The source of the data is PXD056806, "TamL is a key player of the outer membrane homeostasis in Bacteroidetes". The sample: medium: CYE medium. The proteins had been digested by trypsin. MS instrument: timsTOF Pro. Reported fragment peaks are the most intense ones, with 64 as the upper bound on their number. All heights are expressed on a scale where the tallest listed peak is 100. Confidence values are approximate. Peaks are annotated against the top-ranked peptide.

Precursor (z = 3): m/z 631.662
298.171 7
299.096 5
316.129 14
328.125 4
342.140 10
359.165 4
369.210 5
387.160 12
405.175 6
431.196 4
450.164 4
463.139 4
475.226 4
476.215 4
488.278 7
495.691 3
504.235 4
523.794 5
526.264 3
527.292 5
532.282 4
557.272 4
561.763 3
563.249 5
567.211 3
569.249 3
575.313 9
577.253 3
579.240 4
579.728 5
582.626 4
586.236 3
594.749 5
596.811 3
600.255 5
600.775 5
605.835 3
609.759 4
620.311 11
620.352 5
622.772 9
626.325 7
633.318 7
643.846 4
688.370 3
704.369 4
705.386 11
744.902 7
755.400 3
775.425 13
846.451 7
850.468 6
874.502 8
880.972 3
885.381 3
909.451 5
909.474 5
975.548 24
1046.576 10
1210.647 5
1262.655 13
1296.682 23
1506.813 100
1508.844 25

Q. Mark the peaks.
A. {"575.313": "y5", "775.425": "y7", "874.502": "y8", "975.548": "y9", "488.278": "y9 2+", "1046.576": "y10", "523.794": "y10 2+", "1296.682": "y12", "705.386": "y13 2+", "1506.813": "y14", "846.451": "y16 2+", "316.129": "b3", "387.160": "b4", "596.811": "y11-NH3 2+", "744.902": "y14-H2O 2+", "299.096": "b3-NH3", "359.165": "a4", "369.210": "internal-APIS"}

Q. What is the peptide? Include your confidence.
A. SNNAPISYATVSLKENGK
Estimated confidence: almost certain, 99%

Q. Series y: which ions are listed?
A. y5, y7, y8, y9, y10, y12, y13, y14 and y16.

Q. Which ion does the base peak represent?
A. The ion y14 gives the peak at m/z 1506.813; it corresponds to the last 14 residues (PISYATVSLKENGK), charge 1+.